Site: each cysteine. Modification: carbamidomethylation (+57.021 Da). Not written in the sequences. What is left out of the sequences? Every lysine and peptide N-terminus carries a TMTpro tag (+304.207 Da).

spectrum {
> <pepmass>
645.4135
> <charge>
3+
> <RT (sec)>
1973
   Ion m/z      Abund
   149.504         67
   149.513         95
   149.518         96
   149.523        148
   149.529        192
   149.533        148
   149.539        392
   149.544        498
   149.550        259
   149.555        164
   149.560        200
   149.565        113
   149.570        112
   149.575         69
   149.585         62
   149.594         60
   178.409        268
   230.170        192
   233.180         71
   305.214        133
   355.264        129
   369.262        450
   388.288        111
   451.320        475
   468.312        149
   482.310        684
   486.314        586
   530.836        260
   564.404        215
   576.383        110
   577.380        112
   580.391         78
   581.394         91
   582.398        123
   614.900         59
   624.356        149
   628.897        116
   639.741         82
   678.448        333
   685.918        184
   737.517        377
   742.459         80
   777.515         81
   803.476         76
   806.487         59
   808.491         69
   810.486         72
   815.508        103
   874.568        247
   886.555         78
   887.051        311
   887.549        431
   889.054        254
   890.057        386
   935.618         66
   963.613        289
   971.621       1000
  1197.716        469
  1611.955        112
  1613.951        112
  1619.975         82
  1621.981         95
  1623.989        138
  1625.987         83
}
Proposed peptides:
  KPEPPVNLK | 0.99
PTMs: only the fixed ones
Calculated monoisotopic mass: 1933.2182 Da
Mass error: +0.2 ppm
Explained intensity: 47%
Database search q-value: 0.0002
From protein: C-Jun-amino-terminal kinase-interacting protein 4 (SPAG9, O60271)
Location: 569-577
Taxon: Homo sapiens
Neutral mass: 1933.219 Da
Identified fragments: 305.21 whole tag; 369.26 b1++; 451.32 y1; 482.31 b3++; 486.31 y6++; 530.84 b4++; 564.40 y2; 628.90 b6++; 639.74 precursor-NH3+++; 678.45 y3; 685.92 b7++; 737.52 b1; 742.46 b8++; 777.52 y4; 874.57 y5; 935.62 a3; 963.61 b3; 971.62 y6; 1197.72 y8

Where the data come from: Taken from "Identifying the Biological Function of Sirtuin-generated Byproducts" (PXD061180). Species of origin: Homo sapiens. Sample details: strain: HCT116; material: cell lysate; extract: soluble fraction after 48-58 °C heat gradient; multiplexed treatments: water control, O-acetyl-ADP-ribose, ADP-ribose, nicotinamide, NAD, AMP (1 mM each). Enzyme: trypsin. Spectra were acquired by HCD fragmentation; the instrument was Orbitrap Fusion Lumos.